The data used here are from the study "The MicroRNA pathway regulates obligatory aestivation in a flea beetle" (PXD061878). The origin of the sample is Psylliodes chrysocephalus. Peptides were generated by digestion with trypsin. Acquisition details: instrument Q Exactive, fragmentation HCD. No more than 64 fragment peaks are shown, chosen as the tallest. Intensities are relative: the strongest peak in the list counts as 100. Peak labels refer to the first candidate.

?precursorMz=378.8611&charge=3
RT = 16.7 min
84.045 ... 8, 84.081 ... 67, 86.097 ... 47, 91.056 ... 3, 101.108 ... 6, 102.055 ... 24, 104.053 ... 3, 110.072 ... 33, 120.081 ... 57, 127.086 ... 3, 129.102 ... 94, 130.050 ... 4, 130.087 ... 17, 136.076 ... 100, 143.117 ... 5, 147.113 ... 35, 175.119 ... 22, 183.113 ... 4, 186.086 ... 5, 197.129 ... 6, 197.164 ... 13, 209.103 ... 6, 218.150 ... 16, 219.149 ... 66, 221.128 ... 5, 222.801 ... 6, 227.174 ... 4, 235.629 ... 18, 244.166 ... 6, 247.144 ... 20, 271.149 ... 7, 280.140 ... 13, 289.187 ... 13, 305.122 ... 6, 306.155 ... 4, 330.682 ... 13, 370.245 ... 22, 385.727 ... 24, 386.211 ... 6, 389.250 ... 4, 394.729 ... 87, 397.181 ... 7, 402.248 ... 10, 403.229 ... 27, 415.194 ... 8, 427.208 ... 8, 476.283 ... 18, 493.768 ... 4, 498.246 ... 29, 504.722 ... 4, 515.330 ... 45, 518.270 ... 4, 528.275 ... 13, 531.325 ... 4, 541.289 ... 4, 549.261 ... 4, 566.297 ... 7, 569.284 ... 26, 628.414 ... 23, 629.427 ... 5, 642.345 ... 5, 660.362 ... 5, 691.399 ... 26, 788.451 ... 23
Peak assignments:
147.113: y(1) +K
218.150: y(2) +A
289.187: y(3) +A
403.229: y(4) +N
566.297: y(5) +Y
280.140: b(3) +AAH
427.208: b(4) +F
498.246: b(5) +A
569.284: b(6) +A
129.102: y(1)-H2O
130.087: y(1)-NH3
549.261: y(5)-NH3
541.289: a(6)
84.081: immonium K-NH3
101.108: immonium K
110.072: immonium H
120.081: immonium F
136.076: immonium Y
Putative IDs: {"AAHFAAYNAAK": "secure"}
Modifications: none
Theoretical neutral mass: 1133.5618 Da
Precursor mass error: -0.3 ppm
Matched intensity: 46%
Protein match: Cuticle protein (PSYICH_LOCUS11460, A0A9P0D3J0)
Residues: 271-281
Taxon: Psylliodes chrysocephalus
Observed mass: 1133.561 Da
Residues the ladder does not order: A1-H3